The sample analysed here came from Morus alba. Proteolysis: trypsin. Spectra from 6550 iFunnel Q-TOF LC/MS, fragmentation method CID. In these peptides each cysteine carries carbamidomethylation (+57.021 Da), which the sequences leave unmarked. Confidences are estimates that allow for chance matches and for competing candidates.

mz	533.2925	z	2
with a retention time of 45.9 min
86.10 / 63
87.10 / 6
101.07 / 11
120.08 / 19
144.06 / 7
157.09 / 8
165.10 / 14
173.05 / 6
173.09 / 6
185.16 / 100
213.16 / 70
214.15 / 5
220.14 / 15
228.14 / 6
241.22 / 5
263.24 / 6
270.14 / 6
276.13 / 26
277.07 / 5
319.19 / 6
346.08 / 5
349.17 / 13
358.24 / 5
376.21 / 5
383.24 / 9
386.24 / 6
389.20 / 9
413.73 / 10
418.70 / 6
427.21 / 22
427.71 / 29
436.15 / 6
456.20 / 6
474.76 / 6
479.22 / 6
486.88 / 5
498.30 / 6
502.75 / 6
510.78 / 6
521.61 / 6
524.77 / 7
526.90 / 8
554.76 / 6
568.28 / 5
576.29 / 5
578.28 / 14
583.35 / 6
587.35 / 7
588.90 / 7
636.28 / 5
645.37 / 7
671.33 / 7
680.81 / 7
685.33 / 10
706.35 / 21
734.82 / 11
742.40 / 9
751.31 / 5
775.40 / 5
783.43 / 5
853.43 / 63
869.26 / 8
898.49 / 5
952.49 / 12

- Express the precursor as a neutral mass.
  1064.570 Da, obtained as 2 × (m/z − 1.00728).

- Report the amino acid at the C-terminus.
  Lysine, written K.

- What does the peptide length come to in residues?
  9 amino acid residues.

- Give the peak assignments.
  y(3)+ 319.19
y(6)+ 706.35
y(7)+ 853.43
y(7)++ 427.21
y(8)+ 952.49
b(2)+ 213.16
b(5)+ 587.35
y(7)-NH3++ 418.70
a(2)+ 185.16
parent-NH3++ 524.77
immonium L/I 86.10
immonium Q 101.07
immonium F 120.08

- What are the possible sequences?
  LVFQVCTAK
Chance of being right: 95%

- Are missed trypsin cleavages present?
  No site was missed.